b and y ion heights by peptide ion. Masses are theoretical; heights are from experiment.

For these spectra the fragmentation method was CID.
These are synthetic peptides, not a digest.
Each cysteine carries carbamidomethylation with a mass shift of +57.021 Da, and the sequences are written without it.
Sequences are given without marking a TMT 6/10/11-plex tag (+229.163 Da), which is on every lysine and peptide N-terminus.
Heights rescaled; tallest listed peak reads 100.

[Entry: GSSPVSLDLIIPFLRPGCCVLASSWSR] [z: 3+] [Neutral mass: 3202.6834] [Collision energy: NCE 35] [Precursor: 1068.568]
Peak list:
(374.224,3) "b2"
(461.256,9) "b3"
(622.294,1) "y5"
(657.377,9) "b5"
(690.313,2) "y12 2+"
(693.331,2) "y6"
(744.409,6) "b6"
(768.364,2) "y13 2+"
(806.416,1) "y7"
(824.906,3) "y14 2+"
(857.493,4) "b7"
(898.440,2) "y15 2+"
(905.484,2) "y8"
(913.043,10) "b15 2+"
(946.967,14) "y16 2+"
(961.569,1) "b16 2+"
(972.520,48) "b8"
(990.080,3) "b17 2+"
(1003.509,16) "y17 2+"
(1060.051,3) "y18 2+"
(1085.604,8) "b9"
(1116.593,100) "y19 2+"
(1150.111,4) "b19 2+"
(1174.106,11) "y20 2+"
(1198.688,10) "b10"
(1199.645,10) "b20 2+"
(1225.545,1) "y10"
(1230.648,6) "y21 2+"
(1256.187,6) "b21 2+"
(1274.164,6) "y22 2+"
(1282.567,2) "y11"
(1291.705,4) "b22 2+"
(1311.772,9) "b11"
(1323.698,4) "y23 2+"
(1335.221,3) "b23 2+"
(1372.225,32) "y24 2+"
(1378.737,1) "b24 2+"
(1379.620,16) "y12"
(1415.741,11) "y25 2+"
(1459.257,8) "y26 2+"
(1515.293,6) "b26 2+"
(1535.721,1) "y13"
(1648.805,1) "y14"
(1979.153,1) "b17"
$$$$

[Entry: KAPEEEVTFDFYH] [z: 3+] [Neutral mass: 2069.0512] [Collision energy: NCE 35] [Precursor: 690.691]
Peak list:
(319.140,3) "y2"
(329.736,1) "b2 2+"
(442.784,4) "b4 2+"
(466.208,5) "y3"
(507.305,3) "b5 2+"
(529.235,2) "y8 2+"
(571.827,9) "b6 2+"
(581.235,1) "y4"
(587.428,2) "b1"
(593.756,4) "y9 2+"
(621.361,12) "b7 2+"
(658.465,3) "b2"
(671.885,8) "b8 2+"
(745.419,4) "b9 2+"
(802.932,100) "b10 2+"
(829.352,1) "y6"
(876.466,60) "b11 2+"
(884.561,1) "b4"
(957.998,57) "b12 2+"
(1241.714,1) "b7"
$$$$

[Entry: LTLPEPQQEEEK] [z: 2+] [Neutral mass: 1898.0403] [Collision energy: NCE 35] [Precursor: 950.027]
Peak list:
(343.254,14) "b1"
(376.276,8) "y1"
(444.302,32) "b2"
(505.318,8) "y2"
(557.386,45) "b3"
(558.790,16) "y7 2+"
(634.361,9) "y3"
(654.439,2) "b4"
(671.838,7) "y9 2+"
(728.380,4) "y10 2+"
(763.404,6) "y4"
(778.904,1) "y11 2+"
(783.481,34) "b5"
(891.462,4) "y5"
(1008.593,2) "b7"
(1116.573,51) "y7"
(1136.651,2) "b8"
(1245.616,4) "y8"
(1265.694,5) "b9"
(1342.669,100) "y9"
(1394.736,5) "b10"
(1455.753,9) "y10"
(1523.779,5) "b11"
(1556.801,14) "y11"
$$$$